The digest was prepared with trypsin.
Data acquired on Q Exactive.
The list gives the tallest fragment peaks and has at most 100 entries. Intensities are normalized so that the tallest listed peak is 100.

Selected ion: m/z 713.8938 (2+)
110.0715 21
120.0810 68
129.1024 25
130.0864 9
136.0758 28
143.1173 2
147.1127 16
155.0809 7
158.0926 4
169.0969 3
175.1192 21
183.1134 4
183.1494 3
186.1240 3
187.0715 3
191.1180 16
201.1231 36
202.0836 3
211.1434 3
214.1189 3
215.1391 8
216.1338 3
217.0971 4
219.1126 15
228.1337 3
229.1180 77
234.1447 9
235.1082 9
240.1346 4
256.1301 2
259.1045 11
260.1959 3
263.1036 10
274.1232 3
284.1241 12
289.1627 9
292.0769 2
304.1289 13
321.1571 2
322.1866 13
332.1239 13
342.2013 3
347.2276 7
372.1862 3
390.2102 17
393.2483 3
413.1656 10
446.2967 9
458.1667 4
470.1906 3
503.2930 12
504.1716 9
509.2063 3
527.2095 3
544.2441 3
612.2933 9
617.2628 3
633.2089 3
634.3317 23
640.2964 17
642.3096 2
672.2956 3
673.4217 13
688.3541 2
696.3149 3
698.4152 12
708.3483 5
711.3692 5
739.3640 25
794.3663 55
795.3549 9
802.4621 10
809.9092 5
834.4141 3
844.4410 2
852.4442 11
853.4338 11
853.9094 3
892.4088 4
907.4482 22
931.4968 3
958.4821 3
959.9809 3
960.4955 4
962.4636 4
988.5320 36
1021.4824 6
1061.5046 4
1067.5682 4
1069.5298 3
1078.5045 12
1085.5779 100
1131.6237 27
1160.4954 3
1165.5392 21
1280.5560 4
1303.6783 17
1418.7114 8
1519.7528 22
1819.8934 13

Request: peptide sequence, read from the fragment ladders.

The precursor's neutral mass is 1425.773 Da, given m/z 713.8938 and charge 2+.

y ions: C-terminus first, starting mass water plus a proton (19.018):
y1 147.1127: +128.0949 = K
y2 234.1447: +87.0320 = S
y3 347.2276: +113.0829 = L/I
y4 446.2967: +99.0691 = V
y? 673.4217: +227.1250 = a mass that would fit A + R, or L/I + N, or Q + V
y? 802.4621: +129.0404 = E
y? 931.4968: +129.0347 = E
y? 988.5320: +57.0352 = G
y? 1085.5779: +97.0459 = P
MH+ minus the last y ion: 341.20 = an open gap

Reading the b ions from the N-terminus, with a proton (1.007) as the start:
b2 229.1180: +228.1107 = a mass that would fit D + L/I, or E + V, or M + P
b3 342.2013: +113.0833 = L/I

Partial sequence: {228.1107}LPGEE{227.1250}VLSK. L stands for leucine or isoleucine, which have the same mass.

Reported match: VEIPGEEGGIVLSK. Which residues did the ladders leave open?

VE weighs 228.111, for the gap of 228.1107.
GGI weighs 227.127, for the gap of 227.1250.
Whole peptide: calculated 1425.772 Da, measured 1425.773.

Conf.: secure
Ion assignments:
y1-H2O	129.1024
y1-NH3	130.0864
y1	147.1127
a2	201.1231
y2-H2O	216.1338
internal-GGI	228.1337
b2	229.1180
y2	234.1447
internal-PGE	284.1241
b3	342.2013
y3	347.2276
internal-PGEE	413.1656
y4	446.2967
internal-PGEEGG	527.2095
y7	673.4217
y8	802.4621
y9	931.4968
y10	988.5320
y11-H2O	1067.5682
y11	1085.5779
Another precursor seems to contribute: FDSGNLC(cam)MITGGR, 2+, precursor 714.33. Ions: y1 175.1192, b2 263.1036, y3 289.1627, y4 390.2102, y5 503.2930, y6 634.3317, y7 794.3663, y8 907.4482, y9 1021.4824, y10 1078.5045, y11 1165.5392